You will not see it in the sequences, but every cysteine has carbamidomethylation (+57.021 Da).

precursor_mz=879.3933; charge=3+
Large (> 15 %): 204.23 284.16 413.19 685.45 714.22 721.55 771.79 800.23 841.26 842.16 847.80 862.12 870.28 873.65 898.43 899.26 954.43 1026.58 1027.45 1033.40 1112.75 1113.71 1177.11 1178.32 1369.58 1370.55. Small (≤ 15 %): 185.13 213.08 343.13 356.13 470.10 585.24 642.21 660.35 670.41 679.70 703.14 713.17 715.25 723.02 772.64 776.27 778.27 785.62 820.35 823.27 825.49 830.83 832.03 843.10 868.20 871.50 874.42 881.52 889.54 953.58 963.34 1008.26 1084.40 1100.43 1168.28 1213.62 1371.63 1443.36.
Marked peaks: 204.23 = y2 +GK | 800.23 = y7 | 1100.43 = y10 +GDK | 1369.58 = y13 +PGD | 685.45 = y13++ | 785.62 = y15++ +EA | 898.43 = y17++ +PE | 1026.58 = y20++ +GAQ | 1084.40 = y21++ +D | 1112.75 = y22++ +G | 1177.11 = y23++ +E | 213.08 = b2 +DP | 284.16 = b3 +A | 413.19 = b4 +E | 470.10 = b5 +G | 585.24 = b6 +D | 642.21 = b7 +G | 713.17 = b8 +A | 953.58 = y18-H2O++ | 823.27 = b9-H2O | 185.13 = a2 | 841.26 = b9 or y25+++ | 873.65 = p-H2O+++ | 1370.55 = y13 M+1
Putative peptide: DPAEGDGAQPEEAPGDGDKPEEIQGK, probability 99%
Modified residues: none; Molecular formula: C108H166N30O47; Calculated mass: 2635.1522 Da; Matched intensity: 52%; Cleavages seen: 13 of 25; Measured neutral mass: 2635.158 Da

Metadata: Organism(s): Sus scrofa domesticus. Porcine articular cartilage explants were injured (cut) or left uninjured and cultured to study how damaged cartilage surfaces integrate. Newly synthesized proteins were labelled by pulsed SILAC (heavy arginine and lysine for 7 days after a light pre-culture) and the integration tissue was analysed by proteomics. The sample: material: articular cartilage explant; medium: SILAC DMEM with 10% dialyzed FBS, heavy arginine and lysine. Enzyme: trypsin. Spectra were recorded on Orbitrap Fusion Lumos using HCD fragmentation. Low-resolution MS/MS; allow 0.5 m/z on fragment masses.